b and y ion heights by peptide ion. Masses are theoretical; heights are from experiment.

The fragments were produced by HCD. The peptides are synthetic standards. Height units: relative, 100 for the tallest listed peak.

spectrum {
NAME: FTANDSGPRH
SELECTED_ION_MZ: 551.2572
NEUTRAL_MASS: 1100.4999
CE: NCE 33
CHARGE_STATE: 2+
m/z         intensidad  asignación
-----------------------------------
156.077     19          y1+
249.123     30          b2+
409.231     11          y3+
427.199     19          y8++
466.252     31          y4+
477.723     17          y9++
553.284     44          y5+
668.311     28          y6+
782.354     62          y7+
853.391     100         y8+
946.438     16          b9+
954.439     25          y9+
}

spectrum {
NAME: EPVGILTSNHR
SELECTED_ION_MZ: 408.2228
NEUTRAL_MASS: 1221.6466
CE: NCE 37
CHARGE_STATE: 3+
m/z         intensidad  asignación
-----------------------------------
175.119     38          y1+
213.614     2           y3++
257.130     4           y4++
307.654     12          y5++
312.178     13          y2+
364.196     7           y6++
383.193     1           b4+
426.221     14          y3+
449.249     1           y8++
513.253     63          y4+
614.300     100         y5+
727.385     58          y6+
840.469     2           y7+
897.490     8           y8+
}

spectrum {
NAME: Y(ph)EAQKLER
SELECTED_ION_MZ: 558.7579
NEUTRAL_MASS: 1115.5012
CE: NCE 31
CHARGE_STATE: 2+
m/z         intensidad  asignación
-----------------------------------
175.119     100         y1+
304.162     41          y2+
337.203     4           y5++
372.722     79          y6++
373.080     95          b2+
417.246     71          y3+
437.243     33          y7++
444.117     28          b3+
545.341     88          y4+
572.175     10          b4+
673.399     50          y5+
700.270     1           b5+
744.436     85          y6+
813.354     9           b6+
873.479     5           y7+
942.397     22          b7+
}

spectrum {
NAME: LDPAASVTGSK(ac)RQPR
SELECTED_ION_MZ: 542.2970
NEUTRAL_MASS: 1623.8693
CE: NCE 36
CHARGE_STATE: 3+
m/z         intensidad  asignación
-----------------------------------
175.119     2           y1+
229.118     6           b2+
272.172     4           y2+
400.230     1           y3+
435.749     2           y7++
486.273     8           y8++
535.807     8           y9++
579.323     32          y10++
614.841     88          y11++
650.360     100         y12++
698.886     77          y13++
756.400     4           y14++
971.538     1           y8+
}

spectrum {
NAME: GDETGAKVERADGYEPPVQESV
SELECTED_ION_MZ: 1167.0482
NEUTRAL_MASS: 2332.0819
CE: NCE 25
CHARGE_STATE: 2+
m/z         intensidad  asignación
-----------------------------------
755.393     100         y7+
936.442     14          b18++
1000.471    29          b19++
1064.993    36          b20++
1081.024    21          y20++
1104.521    14          y10+
1108.509    21          b21++
1229.576    21          b12+
1578.703    43          b15+
}

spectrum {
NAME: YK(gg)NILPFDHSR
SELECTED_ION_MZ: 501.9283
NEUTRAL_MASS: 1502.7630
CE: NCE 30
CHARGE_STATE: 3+
m/z         intensidad  asignación
-----------------------------------
136.074     17          Y immonium
175.119     7           y1+
200.109     2           y3++
257.622     2           y4++
262.151     5           y2+
331.156     2           y5++
379.683     41          y6++
399.210     34          y3+
406.208     8           b2+
436.225     5           y7++
492.767     2           y8++
514.237     22          y4+
520.251     18          b3+
549.788     1           y9++
633.336     39          b4+
661.305     19          y5+
746.420     7           b5+
758.358     100         y6+
871.442     5           y7+
}

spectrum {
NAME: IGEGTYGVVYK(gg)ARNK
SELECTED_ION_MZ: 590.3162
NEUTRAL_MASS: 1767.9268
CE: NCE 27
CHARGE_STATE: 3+
m/z         intensidad  asignación
-----------------------------------
147.113     2           y1+
171.113     13          b2+
261.156     1           y2+
300.155     4           b3+
417.257     1           y3+
447.251     2           y6++
488.294     3           y4+
496.785     3           y7++
546.320     2           y8++
574.830     10          y9++
656.362     11          y10++
706.886     6           y11++
730.432     4           y5+
735.397     31          y12++
799.918     30          y13++
828.429     100         y14++
893.495     7           y6+
992.564     6           y7+
1091.632    1           y8+
1148.653    3           y9+
}

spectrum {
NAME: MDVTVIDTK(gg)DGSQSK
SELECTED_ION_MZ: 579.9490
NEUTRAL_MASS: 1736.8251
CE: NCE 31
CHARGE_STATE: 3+
m/z         intensidad  asignación
-----------------------------------
147.113     11          y1+
234.145     18          y2+
247.075     100         b2+
346.143     16          b3+
362.203     6           y3+
432.215     12          y7++
447.191     15          b4+
449.235     8           y4+
482.738     32          y8++
506.257     44          y5+
540.252     18          y9++
546.259     8           b5+
596.794     54          y10++
621.284     71          y6+
646.328     27          y11++
659.343     4           b6+
696.852     28          y12++
746.386     13          y13++
803.900     12          y14++
863.422     31          y7+
964.469     32          y8+
1079.496    85          y9+
1192.580    51          y10+
1291.649    10          y11+
}

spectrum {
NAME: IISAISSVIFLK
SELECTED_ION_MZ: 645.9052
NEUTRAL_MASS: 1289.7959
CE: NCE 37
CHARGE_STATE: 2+
m/z         intensidad  asignación
-----------------------------------
147.113     28          y1+
227.175     86          b2+
260.197     27          y2+
314.207     21          b3+
385.245     19          b4+
407.265     82          y3+
520.349     53          y4+
619.418     12          y5+
706.450     22          y6+
771.461     2           b8+
793.482     69          y7+
906.566     30          y8+
977.603     17          y9+
1064.635    100         y10+
1177.719    8           y11+
}

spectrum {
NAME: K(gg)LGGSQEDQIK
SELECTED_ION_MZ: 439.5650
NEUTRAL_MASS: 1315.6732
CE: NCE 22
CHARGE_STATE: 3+
m/z         intensidad  asignación
-----------------------------------
147.113     18          y1+
260.197     8           y2+
279.156     6           b5++
343.185     10          b6++
356.229     18          b2+
380.695     10          y6++
388.255     6           y3+
413.251     6           b3+
424.211     7           y7++
470.272     20          b4+
503.282     53          y4+
557.304     26          b5+
632.325     100         y5+
685.363     16          b6+
760.384     7           y6+
}

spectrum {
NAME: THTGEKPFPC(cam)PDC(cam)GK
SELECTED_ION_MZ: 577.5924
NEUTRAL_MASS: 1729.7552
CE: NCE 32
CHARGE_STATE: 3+
m/z         intensidad  asignación
-----------------------------------
147.113     11          y1+
204.134     7           y2+
239.114     100         b2+
340.162     9           b3+
364.165     29          y3+
376.190     8           b7++
417.168     42          y7++
449.725     9           b8++
479.192     4           y4+
526.226     10          b5+
576.245     65          y5+
578.266     8           b10++
603.276     11          y10++
654.321     7           b6+
696.308     18          y12++
736.275     12          y6+
746.832     55          y13++
833.328     93          y7+
898.442     11          b8+
980.396     11          y8+
1077.449    33          y9+
1205.544    4           y10+
}

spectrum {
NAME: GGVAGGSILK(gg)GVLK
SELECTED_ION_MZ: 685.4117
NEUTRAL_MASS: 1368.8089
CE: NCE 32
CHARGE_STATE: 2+
m/z         intensidad  asignación
-----------------------------------
115.050     1           b2+
147.113     14          y1+
214.119     63          b3+
260.197     15          y2+
285.156     15          b4+
342.177     3           b5+
359.265     2           y3+
416.287     33          y4+
486.231     2           b7+
486.316     4           y8++
514.827     4           y9++
543.338     7           y10++
578.856     19          y11++
599.315     2           b8+
628.390     7           y12++
656.901     1           y13++
658.425     31          y5+
712.399     3           b9+
771.509     41          y6+
884.593     20          y7+
954.537     3           b10+
971.625     22          y8+
1011.558    2           b11+
1028.646    35          y9+
1085.668    100         y10+
1110.627    3           b12+
1156.705    44          y11+
1223.711    2           b13+
}